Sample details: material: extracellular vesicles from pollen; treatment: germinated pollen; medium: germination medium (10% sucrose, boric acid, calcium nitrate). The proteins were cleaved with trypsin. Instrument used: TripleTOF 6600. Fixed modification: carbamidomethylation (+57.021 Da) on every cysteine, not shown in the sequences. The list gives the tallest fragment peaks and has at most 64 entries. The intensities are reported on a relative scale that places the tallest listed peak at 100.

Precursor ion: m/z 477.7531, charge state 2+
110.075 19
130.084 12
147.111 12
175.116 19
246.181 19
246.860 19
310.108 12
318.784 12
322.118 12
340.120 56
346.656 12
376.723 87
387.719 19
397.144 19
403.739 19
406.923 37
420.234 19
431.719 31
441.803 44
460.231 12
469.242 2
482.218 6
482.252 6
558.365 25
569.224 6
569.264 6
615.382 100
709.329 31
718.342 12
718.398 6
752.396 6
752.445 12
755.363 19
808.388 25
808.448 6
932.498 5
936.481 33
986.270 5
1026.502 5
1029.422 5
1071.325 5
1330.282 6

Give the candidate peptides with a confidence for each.
DSHGIAQVK
How sure: 99%

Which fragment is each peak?
147.111: y1
246.181: y2
558.365: y5
615.382: y6
752.445: y7
376.723: y7(2+)
420.234: y8(2+)
340.120: b3
397.144: b4
709.329: b7
808.388: b8
130.084: y1-NH3
322.118: b3-H2O
346.656: b7-NH3(2+)
469.242: precursor-NH3(2+)

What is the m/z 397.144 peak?
m/z 397.144 is due to b4, that is, the first 4 residues (DSHG), charge 1+.

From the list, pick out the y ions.
y1, y2, y5, y6, y7 and y8.

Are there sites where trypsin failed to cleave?
No missed sites.

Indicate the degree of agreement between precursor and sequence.
The error is -1.5 ppm, given a calculated m/z of 477.7538.